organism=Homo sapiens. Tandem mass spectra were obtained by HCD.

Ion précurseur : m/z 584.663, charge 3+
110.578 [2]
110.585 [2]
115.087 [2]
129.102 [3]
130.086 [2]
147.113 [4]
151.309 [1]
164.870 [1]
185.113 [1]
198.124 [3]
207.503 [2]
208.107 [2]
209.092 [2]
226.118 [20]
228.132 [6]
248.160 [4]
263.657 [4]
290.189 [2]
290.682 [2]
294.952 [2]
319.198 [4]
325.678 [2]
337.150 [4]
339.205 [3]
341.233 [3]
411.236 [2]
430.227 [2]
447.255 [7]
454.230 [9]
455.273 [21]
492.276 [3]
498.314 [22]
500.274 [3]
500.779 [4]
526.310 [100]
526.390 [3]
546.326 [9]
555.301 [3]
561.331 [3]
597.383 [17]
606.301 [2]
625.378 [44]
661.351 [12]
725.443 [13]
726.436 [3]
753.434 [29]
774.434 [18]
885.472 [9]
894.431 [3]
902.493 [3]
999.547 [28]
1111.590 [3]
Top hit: RALNAVQPQLDVQATK
Assignment confidence: high
Mods: none
Formula: C75H130N24O24
Share of listed intensity explained: 90%
Protein: Lipoyl amidotransferase LIPT1, mitochondrial (LIPT1, Q9Y234)
Protein positions: 135-150
Protein's organism: Homo sapiens
Peaks accounted for: 526.310 -> b(5), 625.378 -> b(6), 753.434 -> b(7), 999.547 -> y(9), 498.314 -> a(5), 455.273 -> b(4), 226.118 -> int. QP, 774.434 -> y(7), 597.383 -> a(6), 725.443 -> a(7), 661.351 -> y(6), 885.472 -> y(8)-NH3, 454.230 -> int. PQLD, 546.326 -> y(5), 447.255 -> y(4), 228.132 -> int. LN, 500.779 -> y(9)^2+ M+1, 248.160 -> y(2), 147.113 -> y(1), 263.657 -> b(5)^2+, 319.198 -> y(3), 500.274 -> y(9)^2+, 902.493 -> y(8), 129.102 -> y(1)-H2O, 198.124 -> int. QP-CO, 339.205 -> int. PQL, 555.301 -> y(10)-H2O^2+, 341.233 -> b(3), 130.086 -> y(1)-NH3, 430.227 -> y(4)-NH3